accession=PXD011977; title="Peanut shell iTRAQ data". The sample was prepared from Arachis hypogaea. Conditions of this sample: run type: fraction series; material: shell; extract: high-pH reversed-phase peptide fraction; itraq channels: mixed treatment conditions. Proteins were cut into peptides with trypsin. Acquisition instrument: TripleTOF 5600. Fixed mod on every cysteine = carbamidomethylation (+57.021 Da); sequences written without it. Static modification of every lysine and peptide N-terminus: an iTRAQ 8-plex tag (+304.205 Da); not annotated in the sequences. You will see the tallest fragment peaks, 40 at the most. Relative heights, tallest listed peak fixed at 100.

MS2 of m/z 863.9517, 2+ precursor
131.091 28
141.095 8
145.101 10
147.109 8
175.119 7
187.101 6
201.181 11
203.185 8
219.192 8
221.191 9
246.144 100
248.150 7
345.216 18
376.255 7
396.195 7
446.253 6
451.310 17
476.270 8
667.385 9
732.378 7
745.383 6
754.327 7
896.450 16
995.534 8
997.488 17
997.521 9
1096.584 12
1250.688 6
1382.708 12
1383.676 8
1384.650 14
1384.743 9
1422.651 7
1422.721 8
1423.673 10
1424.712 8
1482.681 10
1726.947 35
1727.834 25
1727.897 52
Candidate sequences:
1. GNMQLFSVDQQR, 90%
Mods: only the fixed ones
Precursor mass error: +6.6 ppm
Matched intensity: 6%
Cleavages seen: 4 of 11
Protein match: Clathrin heavy chain (Ahy_B10g103140, A0A444X3L0)
Location: 190-201
Taxon: Arachis hypogaea
Order not shown by the fragments: G1-N2, M3-F6, S7-Q10
What each peak is:
175.119,y(1)
476.270,b(2)
995.534,b(6)
1424.712,b(10)